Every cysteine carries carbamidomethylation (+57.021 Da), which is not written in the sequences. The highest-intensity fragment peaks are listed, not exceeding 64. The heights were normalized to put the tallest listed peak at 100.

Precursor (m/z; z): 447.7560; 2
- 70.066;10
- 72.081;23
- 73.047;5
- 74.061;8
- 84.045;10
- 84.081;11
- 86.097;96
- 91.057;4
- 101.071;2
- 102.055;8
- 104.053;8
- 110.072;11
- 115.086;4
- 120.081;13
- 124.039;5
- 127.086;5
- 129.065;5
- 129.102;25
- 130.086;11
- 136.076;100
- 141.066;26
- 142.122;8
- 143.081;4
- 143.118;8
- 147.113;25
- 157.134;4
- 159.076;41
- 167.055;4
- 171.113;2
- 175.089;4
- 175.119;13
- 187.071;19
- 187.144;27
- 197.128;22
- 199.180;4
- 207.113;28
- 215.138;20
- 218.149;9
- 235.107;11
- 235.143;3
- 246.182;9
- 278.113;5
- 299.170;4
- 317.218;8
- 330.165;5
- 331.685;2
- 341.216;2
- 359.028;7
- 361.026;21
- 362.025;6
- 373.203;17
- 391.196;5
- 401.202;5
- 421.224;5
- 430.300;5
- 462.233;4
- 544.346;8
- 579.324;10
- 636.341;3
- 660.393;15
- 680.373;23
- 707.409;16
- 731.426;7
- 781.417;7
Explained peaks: 74.061 -> imm. T, 86.097 -> imm. L/I, 136.076 -> imm. Y, 175.119 -> y1, 187.144 -> a2, 197.128 -> b2-18, 215.138 -> b2, 331.685 -> y6-18^2, 373.203 -> b4, 579.324 -> y5, 680.373 -> y6, 781.417 -> y7
Assignment: ITTGYLAR
Posterior probability: 98%
Other candidates: none found
Formula: C40H67N11O12 | Calculated monoisotopic mass: 893.4971 Da | Intensity explained: 41% | Observed mass: 893.497 Da | Stretches of unproven order: Y5-A7

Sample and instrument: Proteins were subjected to digestion with trypsin.